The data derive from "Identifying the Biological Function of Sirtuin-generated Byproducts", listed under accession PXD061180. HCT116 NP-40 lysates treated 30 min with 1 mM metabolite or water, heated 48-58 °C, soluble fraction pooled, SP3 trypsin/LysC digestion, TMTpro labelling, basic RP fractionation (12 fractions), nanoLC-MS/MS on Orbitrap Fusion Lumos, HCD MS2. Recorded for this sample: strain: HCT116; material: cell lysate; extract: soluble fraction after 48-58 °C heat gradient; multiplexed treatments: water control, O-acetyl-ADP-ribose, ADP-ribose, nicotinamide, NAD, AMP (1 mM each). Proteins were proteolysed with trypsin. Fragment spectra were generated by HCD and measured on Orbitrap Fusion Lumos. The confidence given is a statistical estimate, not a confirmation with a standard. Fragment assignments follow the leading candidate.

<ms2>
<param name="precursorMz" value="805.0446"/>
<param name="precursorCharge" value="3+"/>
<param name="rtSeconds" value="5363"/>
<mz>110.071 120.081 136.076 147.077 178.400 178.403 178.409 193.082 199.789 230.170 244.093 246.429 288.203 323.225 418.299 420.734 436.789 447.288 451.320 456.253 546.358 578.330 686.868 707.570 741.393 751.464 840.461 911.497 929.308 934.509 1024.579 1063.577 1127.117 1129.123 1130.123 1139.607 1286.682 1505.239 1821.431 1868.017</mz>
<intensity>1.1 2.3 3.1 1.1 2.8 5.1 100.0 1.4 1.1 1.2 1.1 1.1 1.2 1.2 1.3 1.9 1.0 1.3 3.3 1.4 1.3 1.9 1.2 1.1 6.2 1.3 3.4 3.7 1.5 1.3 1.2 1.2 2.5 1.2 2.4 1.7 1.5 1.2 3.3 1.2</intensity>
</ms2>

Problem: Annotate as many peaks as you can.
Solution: 120.081 (imm(F)), 136.076 (imm(Y)), 193.082 (y2), 418.299 (b1), 578.330 (b2), 741.393 (b3), 840.461 (b4), 911.497 (b5), 1024.579 (b6), 1139.607 (b7), 1286.682 (b8)

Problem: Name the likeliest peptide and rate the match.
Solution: [+304.2071]-LC[+57.0215]YVALDFEQEM[+15.9949]ATAASSS (confident)

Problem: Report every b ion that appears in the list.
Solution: b1, b2, b3, b4, b5, b6, b7 and b8.

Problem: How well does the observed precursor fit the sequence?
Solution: -1.2 ppm, based on a calculated m/z of 805.0456.